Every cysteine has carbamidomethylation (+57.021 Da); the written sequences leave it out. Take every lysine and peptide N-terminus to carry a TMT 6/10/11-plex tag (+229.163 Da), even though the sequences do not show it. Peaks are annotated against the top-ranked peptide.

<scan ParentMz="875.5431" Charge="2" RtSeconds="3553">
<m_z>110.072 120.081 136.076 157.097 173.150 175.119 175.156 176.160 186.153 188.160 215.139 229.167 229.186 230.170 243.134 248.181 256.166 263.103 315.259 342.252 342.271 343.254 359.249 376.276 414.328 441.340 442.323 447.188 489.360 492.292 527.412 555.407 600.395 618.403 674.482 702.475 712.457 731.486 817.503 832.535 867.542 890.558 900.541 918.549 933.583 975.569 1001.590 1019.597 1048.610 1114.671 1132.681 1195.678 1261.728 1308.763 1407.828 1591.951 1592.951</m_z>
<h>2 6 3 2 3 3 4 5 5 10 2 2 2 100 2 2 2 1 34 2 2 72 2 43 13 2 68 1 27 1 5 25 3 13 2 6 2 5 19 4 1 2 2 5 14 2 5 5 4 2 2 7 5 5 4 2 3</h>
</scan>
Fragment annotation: 376.276 is y(1) +K, 489.360 is y(2) +I, 618.403 is y(3) +E, 731.486 is y(4) +L, 832.535 is y(5) +T, 933.583 is y(6) +T, 1048.610 is y(7) +D, 1195.678 is y(8) +F, 1308.763 is y(9) +I, 1407.828 is y(10) +V, 343.254 is b(1) +L, 442.323 is b(2) +V, 555.407 is b(3) +I, 702.475 is b(4) +F, 817.503 is b(5) +D, 918.549 is b(6) +T, 1019.597 is b(7) +T, 1132.681 is b(8) +L, 1261.728 is b(9) +E, 359.249 is y(1)-17, 600.395 is y(3)-18, 900.541 is b(6)-18, 1001.590 is b(7)-18, 1114.671 is b(8)-18, 315.259 is a(1), 414.328 is a(2), 527.412 is a(3), 674.482 is a(4), 890.558 is a(6), 215.139 is int. TL, 243.134 is int. LE, 263.103 is int. FD, 120.081 is immonium F, 230.170 is intact tag
Peptide call: LVIFDTTLEIK [0.99]
Formula: C77[13C]8H142N14[15N]2O22; Calculated monoisotopic mass: 1749.0694 Da; Mass error: +1.3 ppm; Share of listed intensity explained: 89%; Protein match: 5'-AMP-activated protein kinase subunit gamma-3 (Prkag3, Q8BGM7); Residues: 203-213; Observed mass: 1749.072 Da; Order not fixed by the main ion series: none

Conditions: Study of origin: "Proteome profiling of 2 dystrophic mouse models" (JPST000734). organism=Mus musculus. Conditions of this sample: strain: C57BL/6 background; material: tibialis anterior muscle; health: mixed: healthy and Duchenne muscular dystrophy models; multiplexed genotypes: wild type, mdx, mdx52 (3 mice each); fraction: IEF fraction 39. The protease used was trypsin. MS2 spectra: HCD, acquired on Q Exactive.